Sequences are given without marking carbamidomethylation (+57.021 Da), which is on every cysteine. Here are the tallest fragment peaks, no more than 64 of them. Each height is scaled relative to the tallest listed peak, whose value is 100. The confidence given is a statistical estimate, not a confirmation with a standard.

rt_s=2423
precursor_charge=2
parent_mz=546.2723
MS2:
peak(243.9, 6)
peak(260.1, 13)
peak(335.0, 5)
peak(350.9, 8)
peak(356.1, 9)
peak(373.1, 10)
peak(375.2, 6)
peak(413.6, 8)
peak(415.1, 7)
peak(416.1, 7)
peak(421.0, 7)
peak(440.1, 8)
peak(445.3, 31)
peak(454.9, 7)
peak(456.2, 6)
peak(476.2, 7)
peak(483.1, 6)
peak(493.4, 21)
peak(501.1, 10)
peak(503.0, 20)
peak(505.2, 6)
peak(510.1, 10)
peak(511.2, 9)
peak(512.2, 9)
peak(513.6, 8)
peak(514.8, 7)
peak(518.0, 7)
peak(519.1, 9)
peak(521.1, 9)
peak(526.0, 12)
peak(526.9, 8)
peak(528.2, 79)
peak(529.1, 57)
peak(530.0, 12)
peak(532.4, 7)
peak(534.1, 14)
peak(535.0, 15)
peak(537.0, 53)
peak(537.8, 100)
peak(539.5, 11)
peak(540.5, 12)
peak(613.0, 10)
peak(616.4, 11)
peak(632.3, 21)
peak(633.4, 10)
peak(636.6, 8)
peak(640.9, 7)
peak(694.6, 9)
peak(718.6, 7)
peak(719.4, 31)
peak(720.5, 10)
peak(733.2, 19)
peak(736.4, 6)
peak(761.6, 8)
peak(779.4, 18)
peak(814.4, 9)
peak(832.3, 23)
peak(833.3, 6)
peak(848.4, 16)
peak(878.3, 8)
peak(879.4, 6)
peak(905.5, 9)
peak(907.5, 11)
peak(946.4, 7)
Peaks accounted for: y2 at 260.1; y3 at 375.2; y6 at 632.3; y7 at 719.4; y8 at 848.4; y9 at 905.5; b2 at 243.9; b3 at 373.1; b8 at 832.3; y4-H2O at 456.2; b8-H2O at 814.4; p-H2O^2 at 537.0; y6 iso1 at 633.4; y7 iso1 at 720.5; b8 iso1 at 833.3
Top candidate: WGESGTVDLK
Probability: 98%
PTMs: none
Error: +0.5 ppm
Matched intensity: 25%
Backbone bonds with an ion: 6 of 9
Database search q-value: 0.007
Precursor neutral mass: 1090.530 Da
Order not fixed by the main ion series: G5-V7, L9-K10

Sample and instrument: The protease here was trypsin. Fragmented by CID. Fragment tolerance: 0.5 m/z.